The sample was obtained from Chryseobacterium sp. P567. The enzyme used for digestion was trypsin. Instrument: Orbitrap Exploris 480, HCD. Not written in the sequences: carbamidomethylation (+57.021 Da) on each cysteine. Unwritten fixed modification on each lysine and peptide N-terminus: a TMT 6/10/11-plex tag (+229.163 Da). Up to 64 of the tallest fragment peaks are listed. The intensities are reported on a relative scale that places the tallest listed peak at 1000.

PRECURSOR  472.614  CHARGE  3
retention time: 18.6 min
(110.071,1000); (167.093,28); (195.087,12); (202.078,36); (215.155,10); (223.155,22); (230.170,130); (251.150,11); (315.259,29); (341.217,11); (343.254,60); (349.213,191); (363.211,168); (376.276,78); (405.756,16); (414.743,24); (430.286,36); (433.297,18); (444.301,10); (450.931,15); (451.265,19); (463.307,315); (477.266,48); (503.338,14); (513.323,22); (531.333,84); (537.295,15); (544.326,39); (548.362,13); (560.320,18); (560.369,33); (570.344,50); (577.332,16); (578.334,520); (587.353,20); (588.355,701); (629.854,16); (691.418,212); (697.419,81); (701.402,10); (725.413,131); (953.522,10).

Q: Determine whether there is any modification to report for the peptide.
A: None to report.

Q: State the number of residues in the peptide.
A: 9 amino acid residues.

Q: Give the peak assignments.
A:
376.276  y1 +K
463.307  y2 +S
578.334  y3 +D
691.418  y4 +I
414.743  y5++ +H
537.295  y8++ +STG
343.254  b1 +I
430.286  b2 +S
531.333  b3 +T
588.355  b4 +G
725.413  b5 +H
363.211  b5++
953.522  b7 +ID
477.266  b7++
223.155  y2-H2O++
560.320  y3-H2O
513.323  b3-H2O
570.344  b4-H2O
315.259  a1
503.338  a3
697.419  a5
167.093  int. GH-CO
195.087  int. GH
251.150  int. HI
110.071  H immonium
230.170  intact tag

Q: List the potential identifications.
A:
  ISTGHIDSK	almost certain, 99%

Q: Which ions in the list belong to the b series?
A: b1, b2, b3, b4, b5 and b7.

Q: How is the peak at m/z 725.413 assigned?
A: m/z: 725.413 | Ion: b5 | Description: the first 5 residues (ISTGH), charge 1+